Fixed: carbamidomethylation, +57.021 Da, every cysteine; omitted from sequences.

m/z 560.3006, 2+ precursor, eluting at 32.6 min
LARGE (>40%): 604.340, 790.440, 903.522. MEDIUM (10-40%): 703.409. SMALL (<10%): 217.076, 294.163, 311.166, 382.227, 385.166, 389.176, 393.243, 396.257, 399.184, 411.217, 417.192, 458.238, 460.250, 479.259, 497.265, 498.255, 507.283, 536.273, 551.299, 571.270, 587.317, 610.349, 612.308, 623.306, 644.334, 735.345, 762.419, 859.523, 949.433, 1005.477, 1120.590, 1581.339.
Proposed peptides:
1. DTISVPNVFK, 0.99
Mods: none | Chemical formula: C51H82N12O16 | Monoisotopic mass: 1118.5972 Da | Precursor mass error: -9.4 ppm | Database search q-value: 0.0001 | Protein's organism: Periconia digitata | Order taken from the database: D1-T2, V8-K10
Peak labels: 393.243 -> y3, 507.283 -> y4, 604.340 -> y5, 703.409 -> y6, 790.440 -> y7, 903.522 -> y8, 217.076 -> b2, 417.192 -> b4, 587.317 -> y5-NH3, 294.163 -> y5-NH3^2, 399.184 -> b4-H2O, 498.255 -> b5-H2O, 551.299 -> p-H2O^2, 311.166 -> int VPN, 458.238 -> int PNVF

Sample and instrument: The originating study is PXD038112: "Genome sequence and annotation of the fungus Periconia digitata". This sample is of Periconia digitata origin. Experimental condition: strain: Y3 (CNCM I-4278); material: mycelium. The digest was prepared with trypsin. Measurements were performed with timsTOF Pro as the instrument.